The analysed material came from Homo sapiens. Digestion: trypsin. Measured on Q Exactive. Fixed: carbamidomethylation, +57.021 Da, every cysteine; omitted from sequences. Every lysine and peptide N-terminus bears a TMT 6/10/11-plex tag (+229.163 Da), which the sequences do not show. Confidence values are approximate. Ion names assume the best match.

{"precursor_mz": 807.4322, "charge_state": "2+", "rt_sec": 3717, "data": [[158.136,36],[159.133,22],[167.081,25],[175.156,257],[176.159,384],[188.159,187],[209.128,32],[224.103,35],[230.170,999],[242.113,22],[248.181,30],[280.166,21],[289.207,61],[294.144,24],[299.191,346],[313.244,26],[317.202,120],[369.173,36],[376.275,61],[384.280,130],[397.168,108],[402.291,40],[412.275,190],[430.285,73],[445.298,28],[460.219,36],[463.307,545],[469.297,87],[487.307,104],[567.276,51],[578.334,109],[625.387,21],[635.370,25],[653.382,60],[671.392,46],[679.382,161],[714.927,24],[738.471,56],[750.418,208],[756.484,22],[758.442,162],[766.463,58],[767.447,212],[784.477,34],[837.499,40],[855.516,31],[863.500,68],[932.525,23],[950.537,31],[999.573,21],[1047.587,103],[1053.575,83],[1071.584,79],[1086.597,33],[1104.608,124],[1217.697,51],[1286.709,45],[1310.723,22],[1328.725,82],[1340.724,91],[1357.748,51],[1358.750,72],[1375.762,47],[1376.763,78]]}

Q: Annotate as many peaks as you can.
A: intact tag = 230.170, y2 = 463.307, y5 = 750.418, b2-H3PO4 = 412.275, prec-H3PO4^2+ = 758.442, y4 = 679.382, y9 = 1104.608, y3 = 578.334, b1 = 397.168, y8 = 1047.587, b3-H3PO4 = 469.297, b9-H3PO4 = 1053.575, y6 = 863.500, b5-H3PO4 = 653.382, b6-H3PO4 = 766.463, b3 = 567.276, y10 = 1217.697, b7-H3PO4 = 837.499, a1 = 369.173, internal GPS-H2O = 224.103, y9-H2O = 1086.597, y7 = 950.537, y2-H2O = 445.298, y7-H2O = 932.525, internal GPS = 242.113

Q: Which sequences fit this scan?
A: S[Phospho]LGPSLATDKS
Confidence in the match: 0.99

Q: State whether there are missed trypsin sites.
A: The number of missed sites is 1: after K10.